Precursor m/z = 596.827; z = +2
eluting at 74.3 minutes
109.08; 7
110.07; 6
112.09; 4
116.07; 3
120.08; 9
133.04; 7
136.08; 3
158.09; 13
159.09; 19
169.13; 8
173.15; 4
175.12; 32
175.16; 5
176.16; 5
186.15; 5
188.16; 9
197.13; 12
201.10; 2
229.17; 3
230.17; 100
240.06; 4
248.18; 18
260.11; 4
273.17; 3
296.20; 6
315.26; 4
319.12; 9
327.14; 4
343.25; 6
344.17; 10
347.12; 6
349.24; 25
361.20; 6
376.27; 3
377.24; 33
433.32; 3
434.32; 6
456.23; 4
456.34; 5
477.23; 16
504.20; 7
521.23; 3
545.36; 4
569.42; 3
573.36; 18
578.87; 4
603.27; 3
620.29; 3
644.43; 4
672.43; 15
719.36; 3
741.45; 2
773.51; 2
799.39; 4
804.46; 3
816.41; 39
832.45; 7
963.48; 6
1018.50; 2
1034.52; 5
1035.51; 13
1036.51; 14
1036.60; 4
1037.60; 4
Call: (tmt)-FPVVC(cam)WR
Conf.: 0.99
Modifications: a TMT 6/10/11-plex tag on the N-terminus and carbamidomethylation on C5
Monoisotopic mass: 1191.6426 Da
Explained intensity: 70%
Taxon: Mus musculus
Precursor neutral mass: 1191.639 Da
Stretches of unproven order: none
Interpreted peaks:
- 175.12: y(1)
- 361.20: y(2)
- 521.23: y(3)
- 620.29: y(4)
- 719.36: y(5)
- 816.41: y(6)
- 377.24: b(1)
- 573.36: b(3)
- 672.43: b(4)
- 832.45: b(5)
- 158.09: y(1)-NH3
- 344.17: y(2)-NH3
- 504.20: y(3)-NH3
- 603.27: y(4)-NH3
- 799.39: y(6)-NH3
- 349.24: a(1)
- 545.36: a(3)
- 644.43: a(4)
- 804.46: a(5)
- 169.13: internal PV-CO
- 197.13: internal PV
- 260.11: internal VC(cam)
- 296.20: internal PVV
- 319.12: internal C(cam)W-CO
- 347.12: internal C(cam)W
- 456.23: internal PVVC(cam)
- 112.09: immonium R-NH3
- 120.08: immonium F
- 133.04: immonium C(cam)
- 159.09: immonium W
- 230.17: tag ion

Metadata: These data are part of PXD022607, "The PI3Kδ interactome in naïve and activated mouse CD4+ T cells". In terms of species, the sample is from Mus musculus. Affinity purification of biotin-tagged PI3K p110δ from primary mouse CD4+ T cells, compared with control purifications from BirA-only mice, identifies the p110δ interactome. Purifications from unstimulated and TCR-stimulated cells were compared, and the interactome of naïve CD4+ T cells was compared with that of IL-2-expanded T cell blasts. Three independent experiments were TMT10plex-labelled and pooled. The sample: material: CD4+ T cell blasts; extract: streptavidin affinity purification; mixed: p110δ-AviTag vs control pull-down, unstimulated vs TCR-stimulated. Digestion of the proteins employed trypsin. The peptide ions were fragmented by HCD; the mass spectrometer was Q Exactive Plus.